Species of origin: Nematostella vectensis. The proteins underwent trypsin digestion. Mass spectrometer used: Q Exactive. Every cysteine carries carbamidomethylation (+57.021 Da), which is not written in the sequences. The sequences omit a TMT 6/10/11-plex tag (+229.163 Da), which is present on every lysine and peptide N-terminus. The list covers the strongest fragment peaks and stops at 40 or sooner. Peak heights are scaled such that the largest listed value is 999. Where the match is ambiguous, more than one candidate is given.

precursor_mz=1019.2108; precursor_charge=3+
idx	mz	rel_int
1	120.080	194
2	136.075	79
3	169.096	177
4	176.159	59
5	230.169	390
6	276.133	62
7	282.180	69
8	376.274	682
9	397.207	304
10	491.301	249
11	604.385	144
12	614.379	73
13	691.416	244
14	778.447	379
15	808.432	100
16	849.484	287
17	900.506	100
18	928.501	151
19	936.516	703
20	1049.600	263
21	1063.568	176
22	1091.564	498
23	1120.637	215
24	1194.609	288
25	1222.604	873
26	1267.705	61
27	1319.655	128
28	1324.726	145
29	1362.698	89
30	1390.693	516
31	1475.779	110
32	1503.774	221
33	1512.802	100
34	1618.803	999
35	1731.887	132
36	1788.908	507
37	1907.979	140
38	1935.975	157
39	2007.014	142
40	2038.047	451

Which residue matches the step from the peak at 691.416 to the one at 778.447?
The residue mass of serine (S) is 87.032, which matches the gap of 87.031.

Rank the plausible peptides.
IRDENAYMPAIDLGFAISASSLDK (very high, 99%)

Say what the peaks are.
y1+ +K 376.274; y2+ +D 491.301; y3+ +L 604.385; y4+ +S 691.416; y5+ +S 778.447; y6+ +A 849.484; y7+ +S 936.516; y8+ +I 1049.600; y9+ +A 1120.637; y10+ +F 1267.705; y11+ +G 1324.726; b3+ +IRD 614.379; b6+ +ENA 928.501; b7+ +Y 1091.564; b8+ +M 1222.604; b9+ +P 1319.655; b10+ +A 1390.693; b11+ +I 1503.774; b12+ +D 1618.803; b13+ +L 1731.887; b14+ +G 1788.908; b15+ +F 1935.975; b16+ +A 2007.014; a6+ 900.506; a7+ 1063.568; a8+ 1194.609; a10+ 1362.698; a11+ 1475.779; a15+ 1907.979; int(PA) 169.096; int(GFA) 276.133; int(PAI) 282.180; int(PAID) 397.207; imm. F 120.080; imm. Y 136.075; cleaved tag 230.169